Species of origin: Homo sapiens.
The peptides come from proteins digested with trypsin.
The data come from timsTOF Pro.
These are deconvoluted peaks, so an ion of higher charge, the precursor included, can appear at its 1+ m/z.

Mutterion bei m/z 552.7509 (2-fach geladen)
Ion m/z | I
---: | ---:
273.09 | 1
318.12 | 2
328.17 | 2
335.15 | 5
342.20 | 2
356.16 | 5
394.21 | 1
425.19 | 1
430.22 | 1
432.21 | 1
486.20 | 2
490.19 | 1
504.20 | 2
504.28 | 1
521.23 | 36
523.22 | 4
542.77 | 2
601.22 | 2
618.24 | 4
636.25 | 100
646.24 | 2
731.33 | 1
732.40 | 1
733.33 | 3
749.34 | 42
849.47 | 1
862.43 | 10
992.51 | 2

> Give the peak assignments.
335.15: y2 +C[+57.0215]R
521.23: y3 +W
636.25: y4 +D
749.34: y5 +L
862.43: y6 +L
356.16: b3 +[-17.0265]-QML
318.12: y2-NH3
504.20: y3-NH3
618.24: y4-H2O
731.33: y5-H2O
328.17: a3
342.20: int. LLD

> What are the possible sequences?
[-17.0265]-QMLLDWC[+57.0215]R - confident